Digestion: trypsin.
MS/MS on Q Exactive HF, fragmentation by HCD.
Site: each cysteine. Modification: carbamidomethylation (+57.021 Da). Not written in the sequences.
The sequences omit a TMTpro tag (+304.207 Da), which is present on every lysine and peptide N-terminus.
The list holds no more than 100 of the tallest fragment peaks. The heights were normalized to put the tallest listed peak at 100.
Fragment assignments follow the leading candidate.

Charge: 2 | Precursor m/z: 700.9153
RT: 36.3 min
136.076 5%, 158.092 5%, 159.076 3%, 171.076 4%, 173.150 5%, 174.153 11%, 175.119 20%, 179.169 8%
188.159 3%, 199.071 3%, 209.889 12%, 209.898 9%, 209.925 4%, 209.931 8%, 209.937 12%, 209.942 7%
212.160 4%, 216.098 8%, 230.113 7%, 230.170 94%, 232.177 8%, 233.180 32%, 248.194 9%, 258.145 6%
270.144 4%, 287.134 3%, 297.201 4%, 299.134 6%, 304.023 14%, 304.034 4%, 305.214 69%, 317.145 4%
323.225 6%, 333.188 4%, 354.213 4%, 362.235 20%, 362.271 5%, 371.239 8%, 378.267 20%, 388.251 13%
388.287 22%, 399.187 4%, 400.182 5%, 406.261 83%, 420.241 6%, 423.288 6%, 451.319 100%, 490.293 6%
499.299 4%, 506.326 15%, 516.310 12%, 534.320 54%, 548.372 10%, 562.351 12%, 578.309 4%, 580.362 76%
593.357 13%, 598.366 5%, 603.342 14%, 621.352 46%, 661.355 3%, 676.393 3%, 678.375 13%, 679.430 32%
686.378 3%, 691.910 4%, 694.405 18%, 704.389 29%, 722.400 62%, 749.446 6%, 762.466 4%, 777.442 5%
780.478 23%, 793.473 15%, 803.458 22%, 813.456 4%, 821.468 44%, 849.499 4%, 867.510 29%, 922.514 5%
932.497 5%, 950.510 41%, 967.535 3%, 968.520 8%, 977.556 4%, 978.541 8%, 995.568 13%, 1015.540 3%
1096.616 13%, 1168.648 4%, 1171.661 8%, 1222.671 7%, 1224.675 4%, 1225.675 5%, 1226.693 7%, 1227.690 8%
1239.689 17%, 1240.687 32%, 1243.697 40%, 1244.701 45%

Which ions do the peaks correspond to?
451.319 → y1+
580.362 → y2+
679.430 → y3+
780.478 → y4+
867.510 → y5+
995.568 → y6+
406.261 → b1+
534.320 → b2+
621.352 → b3+
722.400 → b4+
821.468 → b5+
950.510 → b6+
562.351 → y2-H2O+
762.466 → y4-H2O+
849.499 → y5-H2O+
977.556 → y6-H2O+
978.541 → y6-NH3+
516.310 → b2-H2O+
603.342 → b3-H2O+
704.389 → b4-H2O+
803.458 → b5-H2O+
932.497 → b6-H2O+
378.267 → a1+
506.326 → a2+
593.357 → a3+
694.405 → a4+
793.473 → a5+
922.514 → a6+
691.910 → p-H2O++
216.098 → internal QS
299.134 → internal QST-H2O
317.145 → internal QST
305.214 → intact tag

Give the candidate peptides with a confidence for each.
TQSTVEK
Confidence: high

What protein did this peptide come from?
Glycerol kinase (Gk, Q63060), residues 119 to 125.

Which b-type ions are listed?
b1, b2, b3, b4, b5 and b6.